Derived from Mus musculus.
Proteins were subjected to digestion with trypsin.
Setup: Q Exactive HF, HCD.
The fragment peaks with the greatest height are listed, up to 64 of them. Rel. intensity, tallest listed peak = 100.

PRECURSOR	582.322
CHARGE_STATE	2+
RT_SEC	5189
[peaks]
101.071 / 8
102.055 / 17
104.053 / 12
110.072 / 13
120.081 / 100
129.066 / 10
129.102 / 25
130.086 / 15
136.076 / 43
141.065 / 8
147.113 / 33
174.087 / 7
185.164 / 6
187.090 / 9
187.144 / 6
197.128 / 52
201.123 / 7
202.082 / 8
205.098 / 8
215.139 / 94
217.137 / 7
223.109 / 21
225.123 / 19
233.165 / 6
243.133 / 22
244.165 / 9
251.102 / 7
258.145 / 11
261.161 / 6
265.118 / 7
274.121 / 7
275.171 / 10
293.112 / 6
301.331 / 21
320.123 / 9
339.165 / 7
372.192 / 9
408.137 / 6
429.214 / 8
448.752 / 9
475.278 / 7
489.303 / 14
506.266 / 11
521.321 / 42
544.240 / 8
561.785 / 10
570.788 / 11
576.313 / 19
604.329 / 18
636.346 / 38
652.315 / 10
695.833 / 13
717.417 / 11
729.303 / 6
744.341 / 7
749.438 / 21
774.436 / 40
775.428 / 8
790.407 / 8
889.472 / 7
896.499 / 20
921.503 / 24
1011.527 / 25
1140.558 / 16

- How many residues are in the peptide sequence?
  The peptide has 10 residues.

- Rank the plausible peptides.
  ELFGLDTLQK, probable, 90%

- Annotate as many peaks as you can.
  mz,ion
101.07,Imm-Q
102.06,a1
120.08,Imm-F
129.10,y1-18
130.09,y1-17
147.11,y1
205.10,int(FG)
215.14,a2
225.12,b2-18
233.17,int(LF-28)
243.13,b2
258.15,y2-17
261.16,int(LF)
275.17,y2
372.19,b3-18
429.21,b4-18
489.30,y4
604.33,y5
717.42,y6
774.44,y7
889.47,b8
921.50,y8
Probable co-eluting peptide: ELNSYEDFLDARFK/3 at m/z 582.95, with y4 521.32, y5 636.35, y7 896.50, y8 1011.53